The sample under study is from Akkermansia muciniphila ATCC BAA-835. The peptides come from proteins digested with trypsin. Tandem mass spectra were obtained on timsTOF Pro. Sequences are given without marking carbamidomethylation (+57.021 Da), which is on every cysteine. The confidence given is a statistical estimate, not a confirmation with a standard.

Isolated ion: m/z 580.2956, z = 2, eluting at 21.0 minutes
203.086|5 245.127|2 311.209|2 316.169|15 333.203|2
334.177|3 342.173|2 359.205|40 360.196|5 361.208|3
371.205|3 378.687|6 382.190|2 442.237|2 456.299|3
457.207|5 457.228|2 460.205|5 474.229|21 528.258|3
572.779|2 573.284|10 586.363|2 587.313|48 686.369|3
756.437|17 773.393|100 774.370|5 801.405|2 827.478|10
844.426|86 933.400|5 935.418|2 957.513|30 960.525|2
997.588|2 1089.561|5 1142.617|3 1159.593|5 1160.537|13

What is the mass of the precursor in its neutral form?
Multiplying (m/z − 1.00728) by 2 gives a neutral mass of 1158.577 Da.

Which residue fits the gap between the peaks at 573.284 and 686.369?
The observed gap, 113.085, agrees with the residue mass of leucine or isoleucine (L/I), 113.084.

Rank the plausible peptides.
AMIAWLDPSR (very strong)

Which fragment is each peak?
y6: 773.393
y7: 844.426
y5: 587.313
y3: 359.205
y8: 957.513
y4: 474.229
b3: 316.169
b5: 573.284
y6-NH3²⁺: 378.687
precursor: 1159.593
y4-NH3: 457.207
b2: 203.086
int. IAW: 371.205
b6: 686.369
y2-NH3: 245.127
y3-NH3: 342.173
b7: 801.405

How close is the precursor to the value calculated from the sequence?
theoretical_mz=580.3001; error=-7.7 ppm.

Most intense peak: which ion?
m/z 773.393 is labelled y6, which refers to the last 6 residues (WLDPSR), charge 1+.